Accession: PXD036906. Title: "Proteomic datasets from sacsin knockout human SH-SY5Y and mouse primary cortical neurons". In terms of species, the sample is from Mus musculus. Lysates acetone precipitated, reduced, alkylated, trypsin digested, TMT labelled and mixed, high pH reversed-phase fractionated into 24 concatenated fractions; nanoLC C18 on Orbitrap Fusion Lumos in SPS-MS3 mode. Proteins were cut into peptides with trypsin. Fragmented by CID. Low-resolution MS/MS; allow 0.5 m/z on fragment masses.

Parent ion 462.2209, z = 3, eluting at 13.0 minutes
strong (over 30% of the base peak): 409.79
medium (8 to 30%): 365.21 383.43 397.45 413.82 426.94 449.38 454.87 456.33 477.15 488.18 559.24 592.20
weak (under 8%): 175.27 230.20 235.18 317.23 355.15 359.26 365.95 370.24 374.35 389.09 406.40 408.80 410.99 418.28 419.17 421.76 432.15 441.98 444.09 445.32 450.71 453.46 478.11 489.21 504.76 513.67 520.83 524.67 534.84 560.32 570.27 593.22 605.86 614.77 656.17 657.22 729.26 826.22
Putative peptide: (+229.16)-EEAPHDC(+57.02)AAR
Estimated probability: 99%
Modifications: a TMT 6/10/11-plex tag on the N-terminus and carbamidomethylation on C7
Chemical formula: C53[13C]4H90N17[15N]O20S
Error: +0.3 ppm
From protein: m7GpppN-mRNA hydrolase (Dcp2, Q9CYC6)
Protein positions: 134-143
Organism: Mus musculus
Precursor neutral mass: 1383.641 Da
Order not shown by the fragments: none
Annotation:
359.26  b1
365.21  y6²⁺
397.45  b5²⁺
413.82  y7²⁺
449.38  y8²⁺
454.87  b6²⁺
456.33  parent-H2O³⁺
477.15  y4
478.11  y4+i
488.18  b2
489.21  b2+i
534.84  b7²⁺
559.24  b3
560.32  b3+i
570.27  b8²⁺
592.20  y5
593.22  y5+i
605.86  b9²⁺
656.17  b4
657.22  b4+i
729.26  y6